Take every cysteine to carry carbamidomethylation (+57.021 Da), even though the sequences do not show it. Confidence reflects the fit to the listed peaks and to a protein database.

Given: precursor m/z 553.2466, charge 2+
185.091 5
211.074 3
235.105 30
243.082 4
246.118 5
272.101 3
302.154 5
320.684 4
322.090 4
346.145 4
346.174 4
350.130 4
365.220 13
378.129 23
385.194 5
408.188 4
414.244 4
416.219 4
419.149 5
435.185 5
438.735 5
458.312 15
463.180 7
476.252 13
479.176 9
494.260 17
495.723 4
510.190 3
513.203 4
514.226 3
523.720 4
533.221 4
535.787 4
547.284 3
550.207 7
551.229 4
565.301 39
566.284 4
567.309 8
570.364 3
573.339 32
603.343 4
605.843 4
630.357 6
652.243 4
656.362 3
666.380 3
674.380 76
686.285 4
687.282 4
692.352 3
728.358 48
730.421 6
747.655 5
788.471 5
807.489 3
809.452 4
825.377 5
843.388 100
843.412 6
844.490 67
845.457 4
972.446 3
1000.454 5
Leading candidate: DFDYAEAFK (99%)
Mods: none; Calculated monoisotopic mass: 1104.4764 Da; Mass error: +2.0 ppm; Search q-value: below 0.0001; Source protein: Catalase-peroxidase (katG, A5FD11); Neutral mass: 1104.479 Da; Residues the ladder does not order: A7-K9
Marked peaks: {"y3": 365.220, "y4": 494.260, "y5": 565.301, "y6": 728.358, "y7": 843.388, "y8²⁺": 495.723, "b3": 378.129, "y4-H2O": 476.252, "y5-H2O": 547.284, "y7-H2O": 825.377, "y8-H2O": 972.446, "a2": 235.105, "a3": 350.130, "int(YAEA)": 435.185, "int(DYAE)": 479.176}

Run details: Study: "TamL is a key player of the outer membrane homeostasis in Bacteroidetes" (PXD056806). Sampled organism(s): Flavobacterium johnsoniae. Experimental condition: medium: CYE medium. The enzyme used for digestion was trypsin. Tandem mass spectra were obtained on timsTOF Pro.